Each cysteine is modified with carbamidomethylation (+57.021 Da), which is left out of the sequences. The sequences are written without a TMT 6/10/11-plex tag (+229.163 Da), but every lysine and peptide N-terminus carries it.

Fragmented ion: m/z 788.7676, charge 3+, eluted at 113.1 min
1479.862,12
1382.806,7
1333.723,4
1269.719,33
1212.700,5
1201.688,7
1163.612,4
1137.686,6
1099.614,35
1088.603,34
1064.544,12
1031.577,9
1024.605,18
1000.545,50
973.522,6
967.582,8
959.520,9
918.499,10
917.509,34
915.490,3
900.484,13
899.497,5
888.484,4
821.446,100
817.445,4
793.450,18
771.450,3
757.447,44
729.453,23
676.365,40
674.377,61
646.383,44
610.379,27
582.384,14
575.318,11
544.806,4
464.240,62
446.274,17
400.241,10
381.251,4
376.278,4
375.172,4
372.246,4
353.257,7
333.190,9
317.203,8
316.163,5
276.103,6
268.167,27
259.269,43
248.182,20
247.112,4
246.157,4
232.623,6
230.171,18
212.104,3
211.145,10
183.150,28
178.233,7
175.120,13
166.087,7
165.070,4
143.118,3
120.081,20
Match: SM[Oxidation]PLFPIGIVM[Oxidation]QLTELSAR
P(correct): 99%
Chemical formula: C103[13C]4H179N24[15N]O30S2
Mass error: +0.6 ppm
Source protein: HTH-type transcriptional regulator GlnR (glnR, P37582)
Protein positions: 8-26
Ion assignments:
* 120.081 = imm F
* 175.120 = y1
* 183.150 = int. PL-CO
* 211.145 = int. PL
* 230.171 = intact tag
* 246.157 = y2
* 247.112 = int. VM[Oxidation]
* 268.167 = int. PIG
* 276.103 = int. M[Oxidation]Q
* 316.163 = y3-NH3
* 317.203 = b1
* 333.190 = y3
* 375.172 = int. VM[Oxidation]Q
* 381.251 = int. PIGI
* 400.241 = b2-CH4SO
* 446.274 = y4
* 464.240 = b2
* 575.318 = y5
* 610.379 = b4-CH4SO
* 646.383 = a4
* 674.377 = b4
* 676.365 = y6
* 757.447 = b5-CH4SO
* 793.450 = a5
* 821.446 = b5
* 899.497 = y8-H2O
* 900.484 = b6-H2O
* 917.509 = y8
* 918.499 = b6
* 967.582 = b7-CH4SO
* 1000.545 = y9-CH4SO
* 1024.605 = b8-CH4SO
* 1031.577 = b7
* 1064.544 = y9
* 1088.603 = b8
* 1099.614 = y10-CH4SO
* 1137.686 = b9-CH4SO
* 1163.612 = y10
* 1201.688 = b9
* 1212.700 = y11-CH4SO
* 1269.719 = y12-CH4SO
* 1333.723 = y12
* 1382.806 = y13-CH4SO
* 1479.862 = y14-CH4SO

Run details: The analysed material came from Bacillus subtilis PY79. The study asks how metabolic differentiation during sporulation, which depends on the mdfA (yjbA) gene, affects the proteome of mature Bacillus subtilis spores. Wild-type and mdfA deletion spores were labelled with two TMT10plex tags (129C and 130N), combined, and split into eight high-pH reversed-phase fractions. Recorded for this sample: strain: PY79; material: mature spores; extract: high pH reversed-phase peptide fraction; fraction: 8. For digestion, trypsin was used. The peptides were measured on Orbitrap Fusion.